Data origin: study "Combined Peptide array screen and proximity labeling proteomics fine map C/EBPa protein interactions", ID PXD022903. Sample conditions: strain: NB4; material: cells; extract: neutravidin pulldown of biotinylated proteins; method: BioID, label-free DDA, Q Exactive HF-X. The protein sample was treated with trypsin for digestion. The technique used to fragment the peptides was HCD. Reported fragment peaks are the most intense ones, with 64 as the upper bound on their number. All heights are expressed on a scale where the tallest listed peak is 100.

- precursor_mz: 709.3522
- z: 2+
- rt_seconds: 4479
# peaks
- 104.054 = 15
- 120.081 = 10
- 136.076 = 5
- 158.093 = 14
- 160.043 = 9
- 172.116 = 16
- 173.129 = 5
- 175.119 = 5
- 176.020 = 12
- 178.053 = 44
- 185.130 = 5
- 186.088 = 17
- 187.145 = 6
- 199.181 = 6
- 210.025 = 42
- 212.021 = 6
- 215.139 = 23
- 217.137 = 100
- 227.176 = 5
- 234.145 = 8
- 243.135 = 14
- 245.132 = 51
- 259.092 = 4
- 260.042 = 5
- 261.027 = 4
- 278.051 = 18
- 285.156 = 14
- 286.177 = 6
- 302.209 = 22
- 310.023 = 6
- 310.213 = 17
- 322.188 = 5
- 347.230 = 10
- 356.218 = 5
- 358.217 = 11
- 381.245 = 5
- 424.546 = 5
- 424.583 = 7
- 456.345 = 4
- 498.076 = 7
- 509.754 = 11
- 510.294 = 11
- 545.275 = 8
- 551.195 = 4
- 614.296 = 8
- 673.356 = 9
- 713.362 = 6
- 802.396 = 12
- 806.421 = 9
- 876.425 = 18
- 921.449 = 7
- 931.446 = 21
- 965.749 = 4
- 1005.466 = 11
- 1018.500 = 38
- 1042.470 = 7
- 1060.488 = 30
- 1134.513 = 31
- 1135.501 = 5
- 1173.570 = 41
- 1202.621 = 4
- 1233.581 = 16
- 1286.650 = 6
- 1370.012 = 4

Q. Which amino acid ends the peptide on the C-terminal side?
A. K, lysine.

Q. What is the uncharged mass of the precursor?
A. 1416.690 Da, found by subtracting 1.00728 from the m/z and multiplying the difference by 2.

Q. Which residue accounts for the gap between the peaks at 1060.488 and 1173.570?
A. Gap 113.082: leucine or isoleucine (L/I), residue mass 113.084.

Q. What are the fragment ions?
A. 234.15 -> y2+, 347.23 -> y3+, 510.29 -> y4+, 673.36 -> y5+, 802.40 -> y6+, 931.45 -> y7+, 1060.49 -> y8+, 1173.57 -> y9+, 1286.65 -> y10+, 245.13 -> b2+, 358.22 -> b3+, 1042.47 -> y8-H2O+, 217.14 -> a2+, 356.22 -> int LLE, 104.05 -> imm M, 136.08 -> imm Y

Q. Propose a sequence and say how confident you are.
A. MLLEEEYYLSK
Estimated confidence: secure, 99%
Probably mixed in: NAVEEYVYEFR, charge 2, m/z 709.83; its peaks: 175.12 -> y1+, 186.09 -> b2+, 285.16 -> b3+, 322.19 -> y2+, 614.30 -> y4+, 713.36 -> y5+, 876.43 -> y6+, 1005.47 -> y7+, 1134.51 -> y8+, 1233.58 -> y9+